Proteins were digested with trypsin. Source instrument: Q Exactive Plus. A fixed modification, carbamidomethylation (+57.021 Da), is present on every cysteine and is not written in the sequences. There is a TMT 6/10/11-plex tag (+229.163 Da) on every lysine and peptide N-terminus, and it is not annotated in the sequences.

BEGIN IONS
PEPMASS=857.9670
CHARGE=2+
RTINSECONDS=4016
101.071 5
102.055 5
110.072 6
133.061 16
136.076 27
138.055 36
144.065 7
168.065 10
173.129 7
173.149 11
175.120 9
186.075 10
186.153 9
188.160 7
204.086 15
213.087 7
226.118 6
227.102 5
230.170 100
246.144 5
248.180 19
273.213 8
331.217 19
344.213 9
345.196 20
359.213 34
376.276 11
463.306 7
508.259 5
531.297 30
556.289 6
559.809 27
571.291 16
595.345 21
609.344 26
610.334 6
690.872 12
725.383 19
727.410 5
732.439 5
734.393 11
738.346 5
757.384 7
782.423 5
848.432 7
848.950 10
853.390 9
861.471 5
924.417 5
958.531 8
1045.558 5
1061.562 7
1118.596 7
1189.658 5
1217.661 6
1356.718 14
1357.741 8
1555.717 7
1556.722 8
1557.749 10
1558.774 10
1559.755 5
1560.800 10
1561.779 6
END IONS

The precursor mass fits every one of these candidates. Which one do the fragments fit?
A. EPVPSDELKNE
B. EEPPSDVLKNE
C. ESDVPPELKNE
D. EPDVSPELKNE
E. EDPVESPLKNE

Answer: D

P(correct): 99%
Labelled peaks: 732.439 -> y4, 861.471 -> y5, 958.531 -> y6, 1045.558 -> y7, 1356.718 -> y10, 359.213 -> b1, 571.291 -> b3, 757.384 -> b5, 727.410 -> b9++, 331.217 -> a1, 848.950 -> precursor-H2O++, 102.055 -> immonium E, 230.170 -> intact tag